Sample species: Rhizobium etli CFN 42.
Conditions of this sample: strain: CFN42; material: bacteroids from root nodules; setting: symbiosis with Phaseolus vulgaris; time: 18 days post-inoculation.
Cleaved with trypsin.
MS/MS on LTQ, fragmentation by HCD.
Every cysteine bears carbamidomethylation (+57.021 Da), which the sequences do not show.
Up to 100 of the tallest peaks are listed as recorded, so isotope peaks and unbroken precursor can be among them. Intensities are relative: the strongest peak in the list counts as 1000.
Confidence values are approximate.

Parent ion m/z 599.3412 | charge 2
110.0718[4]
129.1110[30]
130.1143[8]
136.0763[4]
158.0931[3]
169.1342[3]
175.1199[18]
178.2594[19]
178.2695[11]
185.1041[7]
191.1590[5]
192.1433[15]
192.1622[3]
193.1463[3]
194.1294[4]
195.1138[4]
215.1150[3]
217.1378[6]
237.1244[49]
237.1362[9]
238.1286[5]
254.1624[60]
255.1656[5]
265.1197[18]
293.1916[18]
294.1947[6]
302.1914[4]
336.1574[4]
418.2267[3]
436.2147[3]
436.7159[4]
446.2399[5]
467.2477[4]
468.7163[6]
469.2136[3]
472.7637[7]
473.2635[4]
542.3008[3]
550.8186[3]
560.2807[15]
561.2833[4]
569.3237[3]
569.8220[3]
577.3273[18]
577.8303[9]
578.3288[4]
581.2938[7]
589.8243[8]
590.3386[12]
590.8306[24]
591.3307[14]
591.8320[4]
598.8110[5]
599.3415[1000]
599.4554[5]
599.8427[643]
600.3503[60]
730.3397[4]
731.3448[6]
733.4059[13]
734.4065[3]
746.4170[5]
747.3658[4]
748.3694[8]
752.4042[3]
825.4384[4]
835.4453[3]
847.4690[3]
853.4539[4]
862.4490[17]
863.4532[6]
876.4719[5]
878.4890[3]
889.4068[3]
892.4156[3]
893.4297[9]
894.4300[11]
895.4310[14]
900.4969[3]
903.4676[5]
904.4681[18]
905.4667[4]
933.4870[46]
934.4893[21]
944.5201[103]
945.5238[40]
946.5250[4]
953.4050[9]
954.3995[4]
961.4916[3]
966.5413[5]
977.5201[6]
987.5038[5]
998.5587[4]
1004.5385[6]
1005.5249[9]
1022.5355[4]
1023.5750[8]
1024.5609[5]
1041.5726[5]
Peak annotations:
158.0931 → y1-17
175.1199 → y1
215.1150 → y2-17
237.1362 → b2-17
254.1624 → b2
255.1656 → b2 iso1
418.2267 → b9-18(2+)
472.7637 → y10(2+)
473.2635 → y10(2+) iso1
542.3008 → y11-17(2+)
550.8186 → y11(2+)
590.3386 → prec-18(2+)
590.8306 → prec-17(2+)
591.3307 → prec-17(2+) iso1
591.8320 → prec-17(2+) iso2
599.3415 → prec(2+)
599.8427 → prec(2+) iso1
746.4170 → y8
752.4042 → b8
835.4453 → b9-18
847.4690 → y9
853.4539 → b9
944.5201 → y10
945.5238 → y10 iso1
946.5250 → y10 iso2
966.5413 → b10
1023.5750 → b11
Best hit: PRPTGATATLGR
Est. probability: 99%
Elemental formula: C50H88N18O16
Precursor error: +4.4 ppm
Matched intensity: 75%
Bond coverage: 8 of 11
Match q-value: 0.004
Protein match: Membrane-anchored protein (Osmotically inducible protein) (RHE_CH00620, Q2KCK0)
Taxon: Rhizobium etli
Neutral mass: 1196.668 Da
Order taken from the database: G5-A8